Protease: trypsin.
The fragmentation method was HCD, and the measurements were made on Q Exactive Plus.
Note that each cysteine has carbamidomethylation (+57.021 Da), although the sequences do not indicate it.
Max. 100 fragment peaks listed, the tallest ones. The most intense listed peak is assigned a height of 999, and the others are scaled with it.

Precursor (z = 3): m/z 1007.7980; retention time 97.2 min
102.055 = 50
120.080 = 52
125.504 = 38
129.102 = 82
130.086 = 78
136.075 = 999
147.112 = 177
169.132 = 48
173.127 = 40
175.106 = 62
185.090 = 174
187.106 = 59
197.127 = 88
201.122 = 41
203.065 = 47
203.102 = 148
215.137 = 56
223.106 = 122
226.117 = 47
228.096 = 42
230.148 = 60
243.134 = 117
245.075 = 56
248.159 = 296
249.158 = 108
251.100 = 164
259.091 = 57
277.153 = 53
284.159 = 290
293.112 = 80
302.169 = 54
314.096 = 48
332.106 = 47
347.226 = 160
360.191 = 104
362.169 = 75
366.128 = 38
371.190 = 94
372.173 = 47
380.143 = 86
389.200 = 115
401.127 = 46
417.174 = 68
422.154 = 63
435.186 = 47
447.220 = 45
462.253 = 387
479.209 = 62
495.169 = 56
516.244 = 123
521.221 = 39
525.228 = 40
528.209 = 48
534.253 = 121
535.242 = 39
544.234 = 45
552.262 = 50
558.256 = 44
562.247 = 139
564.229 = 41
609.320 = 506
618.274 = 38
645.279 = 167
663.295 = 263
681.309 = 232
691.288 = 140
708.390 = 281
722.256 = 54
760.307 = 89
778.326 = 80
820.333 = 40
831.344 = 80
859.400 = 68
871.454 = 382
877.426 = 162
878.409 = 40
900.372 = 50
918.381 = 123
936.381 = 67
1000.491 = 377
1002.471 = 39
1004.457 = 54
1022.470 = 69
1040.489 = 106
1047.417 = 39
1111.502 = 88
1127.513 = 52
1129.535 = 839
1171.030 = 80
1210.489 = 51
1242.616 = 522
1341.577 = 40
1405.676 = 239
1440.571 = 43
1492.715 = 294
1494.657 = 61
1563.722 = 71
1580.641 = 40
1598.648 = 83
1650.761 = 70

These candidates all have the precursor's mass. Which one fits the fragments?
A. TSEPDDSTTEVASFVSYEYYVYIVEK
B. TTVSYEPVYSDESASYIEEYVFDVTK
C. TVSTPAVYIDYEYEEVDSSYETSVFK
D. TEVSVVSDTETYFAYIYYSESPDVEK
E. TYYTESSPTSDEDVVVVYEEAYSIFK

Answer: B, TTVSYEPVYSDESASYIEEYVFDVTK. The b and y ions that match come to 1 for A, 22 for B, 4 for C, 2 for D and 1 for E.

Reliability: near certain
Peak annotations: 102.055 is immonium E, 120.080 is immonium F, 129.102 is y1-H2O, 130.086 is y1-NH3, 136.075 is immonium Y, 147.112 is y1, 169.132 is int. PV-CO, 173.127 is int. TV-CO, 175.106 is a2, 185.090 is b2-H2O, 187.106 is int. VS, 197.127 is int. PV, 201.122 is int. TV, 203.065 is int. SD, 203.102 is b2, 215.137 is int. IE-CO, 223.106 is int. SY-CO, 230.148 is y2-H2O, 243.134 is int. IE, 245.075 is int. DE, 248.159 is y2, 249.158 is int. YI-CO, 251.100 is int. SY, 259.091 is int. EE, 277.153 is int. YI, 284.159 is b3-H2O, 293.112 is int. YE, 302.169 is b3, 314.096 is int. SDE-H2O, 332.106 is int. SDE, 347.226 is y3, 360.191 is int. PVY, 362.169 is int. VFD, 366.128 is int. YSD, 371.190 is b4-H2O, 372.173 is int. IEE, 380.143 is int. SYE, 389.200 is b4, 422.154 is int. EEY, 447.220 is int. PVYS, 462.253 is y4, 479.209 is int. VSYE, 495.169 is int. YSDE, 521.221 is int. EEYV, 525.228 is int. YVFD, 534.253 is b5-H2O, 552.262 is b5, 562.247 is int. PVYSD, 609.320 is y5, 663.295 is b6-H2O, 681.309 is b6, 691.288 is int. PVYSDE, 708.390 is y6, 871.454 is y7, 877.426 is b8, 1000.491 is y8, 1022.470 is b9-H2O, 1040.489 is b9, 1127.513 is b10, 1129.535 is y9, 1171.030 is y20²⁺, 1242.616 is y10, 1405.676 is y11, 1492.715 is y12, 1650.761 is y14